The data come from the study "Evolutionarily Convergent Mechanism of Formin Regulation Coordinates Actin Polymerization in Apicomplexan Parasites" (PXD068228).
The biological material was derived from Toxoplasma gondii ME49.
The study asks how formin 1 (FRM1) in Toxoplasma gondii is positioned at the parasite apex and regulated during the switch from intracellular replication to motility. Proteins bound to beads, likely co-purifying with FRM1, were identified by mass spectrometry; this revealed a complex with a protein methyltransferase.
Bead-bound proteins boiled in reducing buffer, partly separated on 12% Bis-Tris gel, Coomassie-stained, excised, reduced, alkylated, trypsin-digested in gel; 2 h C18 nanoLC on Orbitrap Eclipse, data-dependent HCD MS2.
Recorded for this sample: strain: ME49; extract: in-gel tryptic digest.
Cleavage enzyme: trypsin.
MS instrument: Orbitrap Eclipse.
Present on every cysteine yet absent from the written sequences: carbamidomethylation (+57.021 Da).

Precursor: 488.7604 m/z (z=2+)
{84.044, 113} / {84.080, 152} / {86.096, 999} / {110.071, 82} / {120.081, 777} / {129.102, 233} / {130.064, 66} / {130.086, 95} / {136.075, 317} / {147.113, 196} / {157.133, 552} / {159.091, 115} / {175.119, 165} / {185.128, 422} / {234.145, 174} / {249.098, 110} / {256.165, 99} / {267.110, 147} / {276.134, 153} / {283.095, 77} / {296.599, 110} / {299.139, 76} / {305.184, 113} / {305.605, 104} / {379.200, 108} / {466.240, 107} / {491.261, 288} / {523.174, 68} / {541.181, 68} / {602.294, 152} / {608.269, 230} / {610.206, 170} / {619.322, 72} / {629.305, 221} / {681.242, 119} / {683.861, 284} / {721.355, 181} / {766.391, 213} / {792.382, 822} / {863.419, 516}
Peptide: LAAINDTMK, confident, 99%
Elemental formula: C41H73N11O14S; Precursor error: +0.3 ppm; Share of listed intensity explained: 51%; Cleavages seen: 6 of 8; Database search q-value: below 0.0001; Protein: Succinate dehydrogenase [ubiquinone] iron-sulfur subunit, mitochondrial (TGME49_215280, A0A125YH79); Protein's organism: Toxoplasma gondii
Fragment matches:
84.080: immonium K-NH3
86.096: immonium L/I
129.102: y1-H2O
130.086: y1-NH3
147.113: y1
157.133: a2
185.128: b2
256.165: b3
379.200: y3
608.269: y5
721.355: y6
792.382: y7
863.419: y8
Likely co-fragmented peptide: EHCNSAFQWASK, charge 3, m/z 488.88; its peaks: y2 234.145, b2 267.110, y3 305.184, y4 491.261, b4 541.181, y5 619.322, y6 766.391